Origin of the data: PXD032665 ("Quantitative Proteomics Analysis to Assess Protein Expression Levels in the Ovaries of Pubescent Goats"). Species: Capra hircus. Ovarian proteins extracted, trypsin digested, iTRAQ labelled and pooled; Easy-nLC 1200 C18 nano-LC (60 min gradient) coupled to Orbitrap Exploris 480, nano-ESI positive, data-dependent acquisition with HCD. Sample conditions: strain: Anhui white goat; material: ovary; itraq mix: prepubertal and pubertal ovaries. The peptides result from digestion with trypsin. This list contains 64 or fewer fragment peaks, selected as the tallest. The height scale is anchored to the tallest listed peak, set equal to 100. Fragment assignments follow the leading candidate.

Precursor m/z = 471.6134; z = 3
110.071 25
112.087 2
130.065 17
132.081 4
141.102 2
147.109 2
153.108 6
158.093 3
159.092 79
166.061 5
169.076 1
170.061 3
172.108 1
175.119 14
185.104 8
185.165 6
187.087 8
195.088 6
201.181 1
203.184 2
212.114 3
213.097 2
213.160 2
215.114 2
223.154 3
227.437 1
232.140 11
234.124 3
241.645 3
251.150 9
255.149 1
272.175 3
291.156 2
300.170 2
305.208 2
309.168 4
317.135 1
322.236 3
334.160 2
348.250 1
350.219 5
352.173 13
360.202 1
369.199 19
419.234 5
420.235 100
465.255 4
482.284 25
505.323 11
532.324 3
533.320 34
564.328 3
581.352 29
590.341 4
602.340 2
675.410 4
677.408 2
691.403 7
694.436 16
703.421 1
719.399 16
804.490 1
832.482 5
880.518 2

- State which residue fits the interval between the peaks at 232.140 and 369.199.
  The gap equals 137.059 and corresponds to histidine (H), which has a residue mass of 137.059.

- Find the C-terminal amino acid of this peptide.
  The residue is arginine (R).

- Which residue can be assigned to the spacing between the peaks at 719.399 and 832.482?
  The interval measures 113.083 and matches leucine or isoleucine (L/I), residue mass 113.084.

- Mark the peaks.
  175.119 y1 +R, 232.140 y2 +G, 369.199 y3 +H, 185.104 y3(2+), 482.284 y4 +I, 241.645 y4(2+), 581.352 y5 +V, 694.436 y6 +L, 880.518 y7 +W, 420.235 b1 +[+304.2054]-D, 533.320 b2 +I, 719.399 b3 +W, 832.482 b4 +L, 158.093 y1-17, 215.114 y2-17, 352.173 y3-17, 465.255 y4-17, 564.328 y5-17, 677.408 y6-17, 691.403 a3, 804.490 a4, 185.165 LV-28 internal, 195.088 HG internal, 213.160 LV internal, 223.154 IH-28 internal, 251.150 IH internal, 272.175 IW-28 internal, 300.170 IW internal, 350.219 VIH internal, 110.071 Imm-H, 112.087 Imm-R-17, 159.092 Imm-W

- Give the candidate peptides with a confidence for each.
  1. [+304.2054]-DIWLVIHGR | 99%

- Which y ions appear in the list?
  y1, y2, y3, y4, y5, y6 and y7.

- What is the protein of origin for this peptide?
  Cytochrome b5 (A0A8C2S263), residues 36 to 44 (other genes whose proteins hold it: 4).

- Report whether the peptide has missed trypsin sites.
  Count: 0.